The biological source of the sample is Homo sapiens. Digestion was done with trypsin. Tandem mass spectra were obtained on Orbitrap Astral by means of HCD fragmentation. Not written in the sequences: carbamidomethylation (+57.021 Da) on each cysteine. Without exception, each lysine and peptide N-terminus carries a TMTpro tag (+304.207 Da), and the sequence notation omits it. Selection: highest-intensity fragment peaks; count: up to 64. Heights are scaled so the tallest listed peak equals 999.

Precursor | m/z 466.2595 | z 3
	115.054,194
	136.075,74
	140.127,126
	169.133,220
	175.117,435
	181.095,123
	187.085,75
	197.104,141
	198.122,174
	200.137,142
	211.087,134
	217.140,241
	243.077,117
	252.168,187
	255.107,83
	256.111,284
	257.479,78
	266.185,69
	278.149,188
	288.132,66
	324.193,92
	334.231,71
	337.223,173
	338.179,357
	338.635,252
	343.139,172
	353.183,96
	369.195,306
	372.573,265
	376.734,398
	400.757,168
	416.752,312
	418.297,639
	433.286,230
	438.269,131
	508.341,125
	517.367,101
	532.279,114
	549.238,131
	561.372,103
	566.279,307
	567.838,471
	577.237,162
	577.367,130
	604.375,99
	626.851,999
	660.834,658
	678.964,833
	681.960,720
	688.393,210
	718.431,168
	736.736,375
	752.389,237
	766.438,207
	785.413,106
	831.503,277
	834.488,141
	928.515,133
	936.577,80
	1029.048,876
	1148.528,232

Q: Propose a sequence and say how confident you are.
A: LWNLNNYR (prob. 0.98)

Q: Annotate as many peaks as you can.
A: 136.075 (imm Y); 175.117 (y1); 338.179 (y2); 418.297 (b1); 549.238 (y4-NH3); 566.279 (y4); 604.375 (b2); 718.431 (b3); 831.503 (b4); 928.515 (b5-NH3)

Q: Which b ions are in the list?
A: b1, b2, b3 and b4.

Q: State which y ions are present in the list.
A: y1, y2 and y4.

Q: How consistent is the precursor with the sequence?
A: m/z calculated: 466.2601. Resulting error: -1.2 ppm.

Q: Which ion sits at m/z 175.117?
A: At m/z 175.117 the ion is y1, which denotes the last residue (R), charge 1+.